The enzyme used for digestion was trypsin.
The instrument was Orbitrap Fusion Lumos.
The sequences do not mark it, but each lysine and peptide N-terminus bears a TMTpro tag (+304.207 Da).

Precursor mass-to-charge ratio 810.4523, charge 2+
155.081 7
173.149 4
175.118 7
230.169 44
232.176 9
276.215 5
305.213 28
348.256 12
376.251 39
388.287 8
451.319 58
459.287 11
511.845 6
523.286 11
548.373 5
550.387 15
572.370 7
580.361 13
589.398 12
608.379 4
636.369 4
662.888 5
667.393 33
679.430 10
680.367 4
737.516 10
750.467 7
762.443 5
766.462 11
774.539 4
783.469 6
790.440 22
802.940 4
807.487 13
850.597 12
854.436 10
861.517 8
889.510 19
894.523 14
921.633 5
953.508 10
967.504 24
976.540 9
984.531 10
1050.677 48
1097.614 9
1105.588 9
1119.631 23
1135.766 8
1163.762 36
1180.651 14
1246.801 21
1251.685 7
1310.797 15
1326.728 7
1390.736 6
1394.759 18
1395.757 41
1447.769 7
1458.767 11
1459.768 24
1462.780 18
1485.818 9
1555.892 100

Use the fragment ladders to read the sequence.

The precursor's neutral mass is 1618.890 Da, given m/z 810.4523 and charge 2+.

The y ladder begins at 19.018 (water plus a proton) and is read from the C-terminus:
y1 451.319: +432.301 = K(+304.21)
y2 580.361: +129.042 = E
y3 667.393: +87.032 = S
y4 766.462: +99.069 = V
y? 984.531: +218.069 = perhaps A + M(+15.99), or M + S (order unknown)
y? 1097.614: +113.083 = L/I
MH+ minus the last y ion: 522.28 = perhaps A + M(+15.99), or M + S, after taking off the terminal +304.21 (order unknown)

b series read N-terminus first; origin at a proton (1.007):
b1 376.251: +375.244 = A with the terminal +304.21
b2 523.286: +147.035 = M(+15.99)
b3 636.369: +113.083 = L/I
b? 854.436: +218.067 = perhaps A + M(+15.99), or M + S (order unknown)
b? 953.508: +99.072 = V
From the end of the b ladder to the whole peptide (MH+, less water): 648.38 = a stretch that the mass alone does not identify

Reading, N- to C-terminus: AM(ox)L(218.067 Da)VSEK (unresolved stretches are given as masses). L = Leu or Ile.

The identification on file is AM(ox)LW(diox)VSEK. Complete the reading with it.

W(diox) accounts for the 218.067 gap (calc. 218.069).
The whole peptide comes to 1618.889 Da, against 1618.890 measured.

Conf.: 0.90
What each peak is: 305.213 whole tag, 348.256 a1, 376.251 b1, 451.319 y1, 459.287 b2-64, 523.286 b2, 572.370 b3-64, 580.361 y2, 608.379 a3, 636.369 b3, 667.393 y3, 766.462 y4, 790.440 b4-64, 854.436 b4, 889.510 b5-64, 953.508 b5, 967.504 y5-17, 976.540 b6-64, 984.531 y5, 1097.614 y6, 1105.588 b7-64, 1180.651 y7-64